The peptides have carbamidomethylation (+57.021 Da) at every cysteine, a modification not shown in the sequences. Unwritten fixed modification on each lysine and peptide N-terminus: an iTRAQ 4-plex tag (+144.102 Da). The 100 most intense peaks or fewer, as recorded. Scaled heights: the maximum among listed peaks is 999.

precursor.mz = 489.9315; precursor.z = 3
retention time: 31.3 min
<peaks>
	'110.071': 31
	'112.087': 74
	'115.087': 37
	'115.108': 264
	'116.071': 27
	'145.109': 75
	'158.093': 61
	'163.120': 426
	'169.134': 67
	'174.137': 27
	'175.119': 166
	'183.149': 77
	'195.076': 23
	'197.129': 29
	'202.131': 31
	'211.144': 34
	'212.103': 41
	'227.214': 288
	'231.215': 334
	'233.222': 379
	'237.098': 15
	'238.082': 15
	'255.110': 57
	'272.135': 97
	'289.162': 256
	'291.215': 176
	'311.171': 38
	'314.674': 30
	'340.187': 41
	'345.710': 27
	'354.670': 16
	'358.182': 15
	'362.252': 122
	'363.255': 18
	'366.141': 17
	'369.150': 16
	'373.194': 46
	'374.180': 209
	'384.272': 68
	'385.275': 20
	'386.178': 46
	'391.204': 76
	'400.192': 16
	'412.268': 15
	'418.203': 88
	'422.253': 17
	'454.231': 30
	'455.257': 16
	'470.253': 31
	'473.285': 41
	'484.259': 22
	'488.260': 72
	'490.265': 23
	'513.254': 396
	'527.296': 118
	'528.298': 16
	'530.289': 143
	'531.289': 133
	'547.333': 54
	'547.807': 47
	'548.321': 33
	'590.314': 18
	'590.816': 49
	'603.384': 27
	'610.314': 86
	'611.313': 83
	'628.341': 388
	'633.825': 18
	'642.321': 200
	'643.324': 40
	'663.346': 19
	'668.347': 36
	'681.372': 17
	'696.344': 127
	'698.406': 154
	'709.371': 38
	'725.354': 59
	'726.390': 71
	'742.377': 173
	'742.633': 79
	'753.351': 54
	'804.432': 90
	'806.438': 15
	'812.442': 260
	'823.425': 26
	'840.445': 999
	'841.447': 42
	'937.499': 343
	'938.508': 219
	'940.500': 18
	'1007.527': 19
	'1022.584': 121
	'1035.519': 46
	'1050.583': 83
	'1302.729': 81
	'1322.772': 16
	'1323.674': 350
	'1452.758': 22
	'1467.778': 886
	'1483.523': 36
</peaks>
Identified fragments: y1+ (175.119); y2+ (289.162); y3+ (418.203); y5+ (628.341); y5++ (314.674); y9++ (547.807); y11++ (633.825); b1+ (202.131); b3+ (374.180); b7+ (840.445); b8+ (937.499); b9+ (1050.583); b10++ (590.314); y1-NH3+ (158.093); y2-NH3+ (272.135); y3-H2O+ (400.192); y6-NH3+ (725.354); b4-NH3+ (513.254); b6-NH3+ (709.371); b7-NH3+ (823.425); a1+ (174.137); a9+ (1022.584); precursor-NH3+++ (484.259); precursor+ (1467.778); internal-PVN (311.171); internal-PLE (340.187); internal-NPLE (454.231); imm R-NH3 (112.087); tag ion (145.109); reporter (115.108); b7+ iso1 (841.447); b8+ iso1 (938.508)
Peptide matches:
#1 GGDRPVNPLENR [confident]
Calculated monoisotopic mass: 1466.7712 Da; Precursor error: +1.0 ppm; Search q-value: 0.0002; Order not shown by the fragments: G2-D3, R4-N7

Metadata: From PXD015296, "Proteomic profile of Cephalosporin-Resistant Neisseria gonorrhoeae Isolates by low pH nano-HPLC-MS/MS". Taxon: Neisseria gonorrhoeae. Sample details: material: cells; medium: GC agar; time: 20 h growth; extract: whole-cell lysate, tryptic peptides; itraq channels: reference strain ATCC 49226 (114) and three cephalosporin-resistant clinical isolates (115, 116, 117). The enzyme used for digestion was trypsin. The mass spectrometer used for acquisition was Q Exactive.